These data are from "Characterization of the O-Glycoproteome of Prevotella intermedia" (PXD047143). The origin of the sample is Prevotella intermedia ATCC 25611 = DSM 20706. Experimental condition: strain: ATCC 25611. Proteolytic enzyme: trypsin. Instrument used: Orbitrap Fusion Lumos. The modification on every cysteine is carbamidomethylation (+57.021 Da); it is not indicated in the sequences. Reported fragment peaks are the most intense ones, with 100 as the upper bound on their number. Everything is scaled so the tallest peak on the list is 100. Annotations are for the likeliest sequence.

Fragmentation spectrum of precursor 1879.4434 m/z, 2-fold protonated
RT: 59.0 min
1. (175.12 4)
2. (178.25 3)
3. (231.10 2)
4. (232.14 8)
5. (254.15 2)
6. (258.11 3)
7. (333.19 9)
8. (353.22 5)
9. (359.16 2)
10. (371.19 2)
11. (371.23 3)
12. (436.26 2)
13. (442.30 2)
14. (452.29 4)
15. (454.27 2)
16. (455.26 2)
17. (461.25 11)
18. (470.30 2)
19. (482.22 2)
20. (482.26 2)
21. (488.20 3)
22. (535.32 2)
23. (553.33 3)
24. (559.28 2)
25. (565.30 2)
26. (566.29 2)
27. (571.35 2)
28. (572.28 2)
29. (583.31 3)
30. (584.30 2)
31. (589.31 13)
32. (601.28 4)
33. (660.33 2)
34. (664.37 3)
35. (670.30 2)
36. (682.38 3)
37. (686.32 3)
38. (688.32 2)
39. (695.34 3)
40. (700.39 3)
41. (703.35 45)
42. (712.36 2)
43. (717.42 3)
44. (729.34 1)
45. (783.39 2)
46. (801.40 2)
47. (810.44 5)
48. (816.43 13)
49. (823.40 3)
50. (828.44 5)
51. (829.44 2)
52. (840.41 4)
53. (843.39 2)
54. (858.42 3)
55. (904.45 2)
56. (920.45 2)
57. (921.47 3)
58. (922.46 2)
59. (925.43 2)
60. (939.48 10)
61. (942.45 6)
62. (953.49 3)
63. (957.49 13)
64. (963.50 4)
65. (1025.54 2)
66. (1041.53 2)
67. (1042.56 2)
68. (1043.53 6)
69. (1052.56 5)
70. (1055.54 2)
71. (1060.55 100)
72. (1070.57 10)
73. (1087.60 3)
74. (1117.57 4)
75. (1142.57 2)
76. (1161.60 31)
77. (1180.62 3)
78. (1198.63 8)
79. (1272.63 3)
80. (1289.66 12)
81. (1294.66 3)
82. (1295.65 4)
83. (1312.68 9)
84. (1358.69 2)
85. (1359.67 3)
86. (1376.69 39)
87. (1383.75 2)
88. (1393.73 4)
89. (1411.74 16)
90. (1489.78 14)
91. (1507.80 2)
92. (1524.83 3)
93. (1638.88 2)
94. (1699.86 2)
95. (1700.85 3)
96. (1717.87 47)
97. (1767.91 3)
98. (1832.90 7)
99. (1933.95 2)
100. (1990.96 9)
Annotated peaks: 175.12 -> y1; 231.10 -> internal TE; 232.14 -> y2; 258.11 -> internal EQ; 333.19 -> y3; 353.22 -> b4-H2O; 359.16 -> internal TEQ; 371.19 -> internal QEL; 371.23 -> b4; 442.30 -> a5; 452.29 -> b5-H2O; 455.26 -> internal LQNV; 461.25 -> y4; 470.30 -> b5; 488.20 -> internal TEQE; 553.33 -> b6-H2O; 571.35 -> b6; 572.28 -> y5-NH3; 589.31 -> y5; 682.38 -> b7-H2O; 686.32 -> y6-NH3; 700.39 -> b7; 703.35 -> y6; 810.44 -> b8-H2O; 816.43 -> y7; 828.44 -> b8; 939.48 -> b9-H2O; 957.49 -> b9; 963.50 -> y8; 1043.53 -> y9-NH3; 1052.56 -> b10-H2O; 1060.55 -> y9; 1070.57 -> b10; 1161.60 -> y10; 1180.62 -> b11-H2O; 1198.63 -> b11; 1272.63 -> y11-NH3; 1289.66 -> y11; 1294.66 -> b12-H2O; 1295.65 -> b12-NH3; 1312.68 -> b12; 1358.69 -> y12-H2O; 1359.67 -> y12-NH3; 1376.69 -> y12; 1383.75 -> a13; 1393.73 -> b13-H2O; 1411.74 -> b13; 1489.78 -> y13; 1507.80 -> b14-NH3; 1524.83 -> b14; 1638.88 -> b15; 1699.86 -> y15-H2O; 1700.85 -> y15-NH3; 1717.87 -> y15; 1767.91 -> b16; 1832.90 -> y16; 1933.95 -> y17; 1990.96 -> y18
Top hit: VGLTVTEQELQNVLNEGTDPMLSQTPFINQQTGR, probability 0.99
Chemical formula: C160H261N45O57S
Calculated monoisotopic mass: 3756.8629 Da
Error: +2.5 ppm
Explained intensity: 85%
Bonds covered: 29 of 33
Order not fixed by the main ion series: V1-T4, P20-M21